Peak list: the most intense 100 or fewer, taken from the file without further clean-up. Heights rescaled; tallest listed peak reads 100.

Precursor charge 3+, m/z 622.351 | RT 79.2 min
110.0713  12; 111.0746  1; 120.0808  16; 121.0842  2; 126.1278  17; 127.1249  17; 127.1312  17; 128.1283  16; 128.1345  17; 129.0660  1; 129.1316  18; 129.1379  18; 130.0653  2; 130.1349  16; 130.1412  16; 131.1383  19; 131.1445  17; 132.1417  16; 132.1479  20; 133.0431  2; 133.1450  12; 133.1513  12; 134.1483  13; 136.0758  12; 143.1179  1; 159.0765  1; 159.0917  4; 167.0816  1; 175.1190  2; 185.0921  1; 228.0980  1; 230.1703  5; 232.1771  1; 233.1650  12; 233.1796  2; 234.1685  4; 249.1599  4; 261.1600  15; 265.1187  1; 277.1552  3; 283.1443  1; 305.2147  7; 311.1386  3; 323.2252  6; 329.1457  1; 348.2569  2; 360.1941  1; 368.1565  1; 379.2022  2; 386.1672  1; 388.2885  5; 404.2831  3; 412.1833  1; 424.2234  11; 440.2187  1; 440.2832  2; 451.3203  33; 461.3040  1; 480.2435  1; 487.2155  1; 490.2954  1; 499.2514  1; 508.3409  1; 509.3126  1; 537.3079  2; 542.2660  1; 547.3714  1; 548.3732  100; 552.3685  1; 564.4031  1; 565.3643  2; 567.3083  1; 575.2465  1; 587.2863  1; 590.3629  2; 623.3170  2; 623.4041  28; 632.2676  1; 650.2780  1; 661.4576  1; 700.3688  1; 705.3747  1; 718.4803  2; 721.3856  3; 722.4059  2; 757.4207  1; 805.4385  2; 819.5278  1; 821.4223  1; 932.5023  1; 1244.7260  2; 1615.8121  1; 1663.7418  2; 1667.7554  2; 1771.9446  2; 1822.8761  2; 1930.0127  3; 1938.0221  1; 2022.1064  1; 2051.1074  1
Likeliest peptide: LFYIYTSGTTGLPK[+304.2071]
Match confidence: confident, 99%
Mods: a TMTpro tag on K14 | Chemical formula: C83[13C]7H138N16[15N]2O24 | Monoisotopic mass: 1864.0307 Da | Bond coverage: 9 of 13 | Precursor neutral mass: 1864.031 Da
Annotated peaks: immonium F 120.08 | immonium F iso1 121.08 | tag reporter 126.13 | tag reporter 127.12 | tag reporter 127.13 | tag reporter 128.13 | tag reporter 128.13 | tag reporter 129.13 | tag reporter 129.14 | tag reporter 130.13 | tag reporter 130.14 | tag reporter 131.14 | tag reporter 131.14 | tag reporter 132.14 | tag reporter 132.15 | tag reporter 133.15 | tag reporter 133.15 | tag reporter 134.15 | immonium Y 136.08 | internal GT 159.08 | a2+ 233.17 | a2+ iso1 234.17 | internal YI-CO 249.16 | b2+ 261.16 | internal YT 265.12 | internal YI 277.16 | internal FY-CO 283.14 | cleaved tag 305.21 | internal FY 311.14 | b3+ 424.22 | internal YIY 440.22 | y1+ 451.32 | a4+ 509.31 | b4+ 537.31 | y2+ 548.37 | internal FYIY 587.29 | y3+ 661.46 | b5+ 700.37 | y4+ 718.48 | y5+ 819.53

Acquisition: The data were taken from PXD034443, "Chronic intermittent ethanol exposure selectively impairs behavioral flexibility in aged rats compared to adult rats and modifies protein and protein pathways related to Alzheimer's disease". In terms of species, the sample is from Rattus norvegicus. Protein digestion was performed with trypsin. Acquired on Q Exactive HF.